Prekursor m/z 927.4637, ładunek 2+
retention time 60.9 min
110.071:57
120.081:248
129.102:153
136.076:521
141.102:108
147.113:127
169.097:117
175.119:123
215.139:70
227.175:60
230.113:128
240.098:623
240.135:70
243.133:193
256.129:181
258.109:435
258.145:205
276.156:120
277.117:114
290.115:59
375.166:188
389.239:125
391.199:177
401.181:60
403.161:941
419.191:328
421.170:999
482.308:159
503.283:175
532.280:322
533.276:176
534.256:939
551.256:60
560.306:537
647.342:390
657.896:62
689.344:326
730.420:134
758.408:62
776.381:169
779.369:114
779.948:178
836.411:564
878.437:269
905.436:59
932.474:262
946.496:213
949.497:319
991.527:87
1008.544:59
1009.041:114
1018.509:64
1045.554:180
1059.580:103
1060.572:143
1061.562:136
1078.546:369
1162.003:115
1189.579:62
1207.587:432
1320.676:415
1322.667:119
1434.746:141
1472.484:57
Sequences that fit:
1. [+42.0106]-AGSYLLEELFEGNLEK [0.99]
Modifications: acetylation on the N-terminus
Formula: C84H128N18O29
Error: +1.8 ppm
Explained intensity: 69%
Source protein: Vitamin K-dependent protein Z (PROZ, P22891)
Measured neutral mass: 1852.913 Da
Fragment assignments:
147.113: y1+
276.156: y2+
389.239: y3+
503.283: y4+
560.306: y5+
689.344: y6+
836.411: y7+
949.497: y8+
1078.546: y9+
1207.587: y10+
1320.676: y11+
258.109: b3+
421.170: b4+
534.256: b5+
647.342: b6+
776.381: b7+
905.436: b8+
1018.509: b9+
129.102: y1-H2O+
258.145: y2-H2O+
932.474: y8-NH3+
1189.579: y10-H2O+
240.098: b3-H2O+
403.161: b4-H2O+
230.113: a3+
215.139: internal LE-CO
227.175: internal LL
243.133: internal LE
277.117: internal FE
120.081: imm. F
136.076: imm. Y

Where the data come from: Biological source: Homo sapiens. Proteolytic enzyme: trypsin. Fragmentation technique: HCD.